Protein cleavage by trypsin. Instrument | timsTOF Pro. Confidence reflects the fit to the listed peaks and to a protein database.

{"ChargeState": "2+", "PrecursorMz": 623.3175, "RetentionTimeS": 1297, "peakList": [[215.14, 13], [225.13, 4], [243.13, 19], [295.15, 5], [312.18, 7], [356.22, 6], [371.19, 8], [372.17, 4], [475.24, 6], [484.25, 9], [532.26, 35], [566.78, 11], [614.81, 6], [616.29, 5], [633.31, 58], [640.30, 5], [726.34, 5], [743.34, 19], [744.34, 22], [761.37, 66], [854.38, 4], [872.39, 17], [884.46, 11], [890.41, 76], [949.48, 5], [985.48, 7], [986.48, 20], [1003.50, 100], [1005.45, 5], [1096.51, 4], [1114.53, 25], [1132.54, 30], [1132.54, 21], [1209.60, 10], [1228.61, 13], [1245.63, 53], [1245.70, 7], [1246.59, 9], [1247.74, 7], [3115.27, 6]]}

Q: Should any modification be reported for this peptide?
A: None to report.

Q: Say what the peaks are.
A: 215.14: a(2) | 225.13: b(2)-H2O | 243.13: b(2) | 295.15: y(2)-NH3 | 312.18: y(2) | 356.22: b(3) | 371.19: internal-IEQ | 475.24: y(3) | 532.26: y(4) | 566.78: y(9) 2+ | 614.81: parent-NH3 2+ | 616.29: y(5)-NH3 | 633.31: y(5) | 744.34: y(6)-NH3 | 761.37: y(6) | 872.39: y(7)-H2O | 890.41: y(7) | 985.48: y(8)-H2O | 986.48: y(8)-NH3 | 1003.50: y(8) | 1114.53: y(9)-H2O | 1132.54: y(9) | 1245.63: parent

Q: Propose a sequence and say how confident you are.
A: IEIEQTGYHR, probability 0.99

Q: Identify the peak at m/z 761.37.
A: mz=761.37; ion=y(6); description=the last 6 residues (QTGYHR), charge 1+

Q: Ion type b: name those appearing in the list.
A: b2 and b3.

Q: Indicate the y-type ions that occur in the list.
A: y2, y3, y4, y5, y6, y7, y8 and y9.